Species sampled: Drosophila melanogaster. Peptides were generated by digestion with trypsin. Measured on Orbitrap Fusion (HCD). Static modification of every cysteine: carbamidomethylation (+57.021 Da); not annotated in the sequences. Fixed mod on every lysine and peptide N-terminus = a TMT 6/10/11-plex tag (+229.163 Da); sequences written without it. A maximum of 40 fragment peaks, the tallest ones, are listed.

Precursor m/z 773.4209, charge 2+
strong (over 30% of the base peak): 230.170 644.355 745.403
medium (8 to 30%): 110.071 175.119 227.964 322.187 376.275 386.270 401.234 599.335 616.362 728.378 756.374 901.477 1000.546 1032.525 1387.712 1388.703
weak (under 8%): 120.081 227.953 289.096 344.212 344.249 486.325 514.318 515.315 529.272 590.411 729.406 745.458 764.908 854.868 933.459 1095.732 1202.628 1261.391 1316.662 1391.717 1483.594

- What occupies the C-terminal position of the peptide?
  Arginine, symbol R.

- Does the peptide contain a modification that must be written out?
  Modifications to report: none.

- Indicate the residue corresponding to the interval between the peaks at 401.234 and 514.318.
  Peak-to-peak difference 113.084; matches leucine or isoleucine (L/I), residue mass 113.084.

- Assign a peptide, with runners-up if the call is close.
  NGLVCAGVLSGNR, 99%

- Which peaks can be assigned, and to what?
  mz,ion
175.119,y1
933.459,y9
1032.525,y10
1202.628,y12
344.212,b1
401.234,b2
514.318,b3
901.477,b7
1000.546,b8
529.272,y5-NH3
486.325,a3
764.908,parent-NH3^2+
230.170,tag ion

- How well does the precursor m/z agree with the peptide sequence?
  Since the calculated m/z is 773.4221, the error works out to -1.5 ppm.

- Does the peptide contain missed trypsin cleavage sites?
  It has none.